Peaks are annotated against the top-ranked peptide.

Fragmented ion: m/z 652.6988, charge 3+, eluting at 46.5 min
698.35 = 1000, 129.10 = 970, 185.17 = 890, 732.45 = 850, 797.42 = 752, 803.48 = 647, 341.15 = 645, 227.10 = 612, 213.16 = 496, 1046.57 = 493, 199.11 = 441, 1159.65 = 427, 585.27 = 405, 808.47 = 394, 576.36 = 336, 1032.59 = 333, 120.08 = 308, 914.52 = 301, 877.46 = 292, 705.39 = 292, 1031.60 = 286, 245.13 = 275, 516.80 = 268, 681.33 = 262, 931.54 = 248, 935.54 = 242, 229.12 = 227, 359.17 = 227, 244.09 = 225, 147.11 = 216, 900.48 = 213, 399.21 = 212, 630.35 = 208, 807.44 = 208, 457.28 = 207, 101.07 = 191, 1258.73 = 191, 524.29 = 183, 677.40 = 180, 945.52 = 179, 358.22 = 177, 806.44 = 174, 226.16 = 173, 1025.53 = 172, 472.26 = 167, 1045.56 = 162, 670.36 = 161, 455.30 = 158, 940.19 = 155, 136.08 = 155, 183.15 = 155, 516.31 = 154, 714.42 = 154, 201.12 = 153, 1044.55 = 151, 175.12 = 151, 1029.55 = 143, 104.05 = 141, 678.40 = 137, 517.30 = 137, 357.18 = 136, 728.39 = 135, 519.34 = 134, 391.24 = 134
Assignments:
698.35	b6
129.10	y1-18
185.17	internal IV-28
732.45	y7
797.42	b7
803.48	y8
341.15	b3
227.10	b2
213.16	internal IV
1046.57	y10
199.11	a2
1159.65	y11
585.27	b5
808.47	y15^2
576.36	y5
120.08	imm. F
914.52	y9-17
245.13	internal PF
681.33	b6-17
931.54	y9
229.12	internal LD
359.17	internal NPF
244.09	internal EN
147.11	y1
457.28	internal PFIV
101.07	imm. Q
1258.73	y12
677.40	y13-18^2
358.22	y7-17^2
1025.53	b9
472.26	internal NPFI
670.36	a6
201.12	internal LD-28
1029.55	y10-17
104.05	imm. M
357.18	internal LDQ
519.34	y4
391.24	y3
Top candidate: PENPFIVLDQAGVGKLMK (confidence 99%)
Formula: C89H146N22O25S | Calculated monoisotopic mass: 1955.0550 Da | Cleavages seen: 13 of 17 | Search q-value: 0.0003 | Neutral mass: 1955.075 Da | Cleavage: one end was not made by the enzyme | Residues the ladder does not order: P1-E2, P4-F5, G12-V13, L16-M17

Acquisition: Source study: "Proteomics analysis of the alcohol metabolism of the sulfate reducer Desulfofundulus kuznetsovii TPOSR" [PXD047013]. Material from Desulfofundulus sp. TPOSR was analysed. Conditions of this sample: strain: TPOSR (DSM 110707); genome: GCF_011393055.1; material: cells; treatment: lactate (20 mM) as electron donor; time: mid-exponential phase. Digestion protease: trypsin. Spectra were recorded on Orbitrap Exploris 480 using HCD fragmentation.